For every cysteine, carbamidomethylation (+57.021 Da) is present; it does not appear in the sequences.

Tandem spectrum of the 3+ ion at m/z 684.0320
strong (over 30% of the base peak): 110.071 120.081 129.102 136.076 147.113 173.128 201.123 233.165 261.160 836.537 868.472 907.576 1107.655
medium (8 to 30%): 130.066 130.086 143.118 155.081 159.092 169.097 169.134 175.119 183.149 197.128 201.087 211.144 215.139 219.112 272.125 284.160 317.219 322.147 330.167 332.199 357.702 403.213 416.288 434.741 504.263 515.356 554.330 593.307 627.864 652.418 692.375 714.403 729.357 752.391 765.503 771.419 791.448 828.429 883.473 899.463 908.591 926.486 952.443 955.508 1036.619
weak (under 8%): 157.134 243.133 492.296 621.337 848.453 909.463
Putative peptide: KDEWGLVAPVSPGPLTPMR (0.99)
Modifications: none | Formula: C93H148N24O26S | Calculated mass: 2049.0717 Da | Backbone bonds with an ion: 10 of 18 | Organism: Oryctolagus cuniculus | Observed mass: 2049.074 Da
Peaks accounted for: 868.472: y8; 771.419: y7; 175.119: y1; 899.463: b8; 955.508: y9; 714.403: y6; 159.092: immonium W; 504.263: y4; 828.429: b7; 729.357: b6; 403.213: y3; 434.741: y8²⁺; 357.702: y6²⁺

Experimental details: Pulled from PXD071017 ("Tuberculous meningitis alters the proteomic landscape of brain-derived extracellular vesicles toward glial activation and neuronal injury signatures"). Species: Oryctolagus cuniculus. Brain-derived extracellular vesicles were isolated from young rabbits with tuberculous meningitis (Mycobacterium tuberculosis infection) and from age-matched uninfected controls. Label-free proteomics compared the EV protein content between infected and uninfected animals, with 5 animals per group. Recorded for this sample: material: brain-derived extracellular vesicles. Protease used: trypsin. Spectra were acquired on Orbitrap Exploris 240.